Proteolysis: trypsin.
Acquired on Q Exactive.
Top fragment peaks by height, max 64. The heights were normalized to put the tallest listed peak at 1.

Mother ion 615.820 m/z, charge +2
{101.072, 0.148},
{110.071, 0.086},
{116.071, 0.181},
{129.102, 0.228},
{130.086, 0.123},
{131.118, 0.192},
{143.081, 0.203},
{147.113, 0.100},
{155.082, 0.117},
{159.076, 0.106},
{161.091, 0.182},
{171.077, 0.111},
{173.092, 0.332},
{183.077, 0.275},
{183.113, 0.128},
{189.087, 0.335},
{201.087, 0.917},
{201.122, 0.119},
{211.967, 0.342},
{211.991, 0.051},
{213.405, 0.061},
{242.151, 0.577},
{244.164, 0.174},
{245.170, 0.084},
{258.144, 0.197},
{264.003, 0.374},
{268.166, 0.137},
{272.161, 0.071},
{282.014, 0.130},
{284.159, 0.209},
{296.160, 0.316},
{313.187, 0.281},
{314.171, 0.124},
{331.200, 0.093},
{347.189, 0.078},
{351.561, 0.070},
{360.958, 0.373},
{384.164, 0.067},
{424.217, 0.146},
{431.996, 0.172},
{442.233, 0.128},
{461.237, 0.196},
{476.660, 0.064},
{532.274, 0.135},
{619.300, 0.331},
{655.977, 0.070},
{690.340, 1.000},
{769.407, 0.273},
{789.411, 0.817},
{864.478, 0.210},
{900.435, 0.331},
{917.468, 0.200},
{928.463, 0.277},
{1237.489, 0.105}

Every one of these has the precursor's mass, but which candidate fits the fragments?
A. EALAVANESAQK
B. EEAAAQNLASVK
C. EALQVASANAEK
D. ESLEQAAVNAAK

(C)
Count of matched b and y ions: 4 for A, 1 for B, 11 for C and 1 for D.

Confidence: confident, 99%
Interpreted peaks: imm Q = 101.072 | y1-H2O = 129.102 | y1-NH3 = 130.086 | y1 = 147.113 | int(AS) = 159.076 | a2 = 173.092 | b2-H2O = 183.077 | b2 = 201.087 | int(LQ) = 242.151 | y2-H2O = 258.144 | b3-H2O = 296.160 | int(ALQ) = 313.187 | b3 = 314.171 | y3 = 347.189 | b4-H2O = 424.217 | b4 = 442.233 | y4 = 461.237 | y5 = 532.274 | y6 = 619.300 | y7 = 690.340 | y8 = 789.411 | y9-NH3 = 900.435 | y9 = 917.468